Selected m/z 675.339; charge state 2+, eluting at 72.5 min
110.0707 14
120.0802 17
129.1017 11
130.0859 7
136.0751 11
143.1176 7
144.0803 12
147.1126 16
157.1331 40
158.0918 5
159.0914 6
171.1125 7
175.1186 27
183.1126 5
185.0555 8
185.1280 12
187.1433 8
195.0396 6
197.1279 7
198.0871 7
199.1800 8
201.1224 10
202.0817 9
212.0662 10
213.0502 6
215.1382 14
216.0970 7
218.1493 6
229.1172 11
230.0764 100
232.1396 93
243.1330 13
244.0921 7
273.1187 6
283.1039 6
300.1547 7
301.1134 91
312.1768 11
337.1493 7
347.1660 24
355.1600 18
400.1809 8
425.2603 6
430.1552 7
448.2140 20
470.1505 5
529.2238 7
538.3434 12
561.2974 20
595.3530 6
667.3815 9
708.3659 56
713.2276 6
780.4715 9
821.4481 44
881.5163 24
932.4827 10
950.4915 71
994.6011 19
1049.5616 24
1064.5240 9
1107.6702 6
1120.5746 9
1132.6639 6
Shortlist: {"DNAVEIFLTN(deam)GR": 0.99}
Modifications: deamidation on N10
Molecular formula: C58H92N16O21
Calculated mass: 1348.6623 Da
Explained intensity: 68%
Cleavages seen: 10 of 11
Precursor neutral mass: 1348.663 Da
Annotated peaks:
110.0707 14 ?
120.0802 17 imm F
129.1017 11 ?
130.0859 7 ?
136.0751 11 ?
143.1176 7 internal-AV-CO
144.0803 12 ?
147.1126 16 ?
157.1331 40 ?
158.0918 5 y1-NH3
159.0914 6 ?
171.1125 7 internal-AV
175.1186 27 y1
183.1126 5 ?
185.0555 8 ?
185.1280 12 ?
187.1433 8 internal-LT-CO
195.0396 6 ?
197.1279 7 internal-LT-H2O
198.0871 7 ?
199.1800 8 ?
201.1224 10 internal-VE-CO
202.0817 9 a2
212.0662 10 b2-H2O
213.0502 6 b2-NH3
215.1382 14 internal-LT
216.0970 7 ?
218.1493 6 ?
229.1172 11 internal-VE
230.0764 100 b2
232.1396 93 y2
243.1330 13 internal-EI
244.0921 7 ?
273.1187 6 a3
283.1039 6 b3-H2O
300.1547 7 internal-AVE
301.1134 91 b3
312.1768 11 ?
337.1493 7 ?
347.1660 24 y3
355.1600 18 ?
400.1809 8 b4
425.2603 6 ?
430.1552 7 ?
448.2140 20 y4
470.1505 5 ?
529.2238 7 b5
538.3434 12 ?
561.2974 20 y5
595.3530 6 ?
667.3815 9 ?
708.3659 56 y6
713.2276 6 ?
780.4715 9 ?
821.4481 44 y7
881.5163 24 ?
932.4827 10 y8-H2O
950.4915 71 y8
994.6011 19 ?
1049.5616 24 y9
1064.5240 9 ?
1107.6702 6 ?
1120.5746 9 ?
1132.6639 6 ?

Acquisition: The analysed material came from Homo sapiens. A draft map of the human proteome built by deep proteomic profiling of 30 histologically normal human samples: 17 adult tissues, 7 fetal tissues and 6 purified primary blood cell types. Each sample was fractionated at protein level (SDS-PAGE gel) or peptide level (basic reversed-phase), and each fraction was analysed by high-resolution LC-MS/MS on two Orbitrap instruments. Experimental condition: clinical group: histologically normal; time: adult; material: B cells; extract: basic reversed-phase peptide fractionation; method: basic reversed-phase fractionation, LTQ Orbitrap Elite; fraction: 08. Proteins were cut into peptides with trypsin. Tandem mass spectra were obtained by HCD.